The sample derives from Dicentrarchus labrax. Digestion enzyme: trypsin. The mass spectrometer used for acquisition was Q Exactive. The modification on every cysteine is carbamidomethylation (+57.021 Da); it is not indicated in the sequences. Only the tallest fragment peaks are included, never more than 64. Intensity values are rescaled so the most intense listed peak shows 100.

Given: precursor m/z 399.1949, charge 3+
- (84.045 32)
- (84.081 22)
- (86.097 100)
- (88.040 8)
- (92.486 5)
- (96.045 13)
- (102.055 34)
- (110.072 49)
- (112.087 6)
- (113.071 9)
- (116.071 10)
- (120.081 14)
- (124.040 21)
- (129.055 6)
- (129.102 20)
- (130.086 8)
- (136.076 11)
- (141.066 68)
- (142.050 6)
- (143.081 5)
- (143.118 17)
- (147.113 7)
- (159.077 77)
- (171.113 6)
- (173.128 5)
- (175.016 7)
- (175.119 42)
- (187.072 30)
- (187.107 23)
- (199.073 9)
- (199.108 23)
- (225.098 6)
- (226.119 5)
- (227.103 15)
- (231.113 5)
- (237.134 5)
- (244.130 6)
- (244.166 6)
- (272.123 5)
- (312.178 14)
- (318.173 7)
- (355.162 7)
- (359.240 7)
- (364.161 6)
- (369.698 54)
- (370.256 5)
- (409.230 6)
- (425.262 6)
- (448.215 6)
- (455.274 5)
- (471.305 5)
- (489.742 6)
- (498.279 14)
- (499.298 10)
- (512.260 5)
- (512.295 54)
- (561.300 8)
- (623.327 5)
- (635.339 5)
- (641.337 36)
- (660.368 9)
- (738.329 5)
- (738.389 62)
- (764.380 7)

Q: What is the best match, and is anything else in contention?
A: GEGDVPESIHR
Confidence: high

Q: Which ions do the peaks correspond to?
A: y1 175.119, y2 312.178, y3 425.262, y4 512.295, y5 641.337, y6 738.389, y6++ 369.698, b2 187.072, y5-H2O 623.327, a2 159.077, int PE-CO 199.108, int PE 227.103, int GDV 272.123, immonium E-H2O 84.045, immonium L/I 86.097, immonium D 88.040, immonium E 102.055, immonium H 110.072, immonium R-NH3 112.087

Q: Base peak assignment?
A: The peak at m/z 86.097 comes from immonium L/I, that is, the immonium ion of leucine or isoleucine.

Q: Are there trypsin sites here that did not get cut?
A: Missed sites: 0.

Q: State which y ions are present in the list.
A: y1, y2, y3, y4, y5 and y6.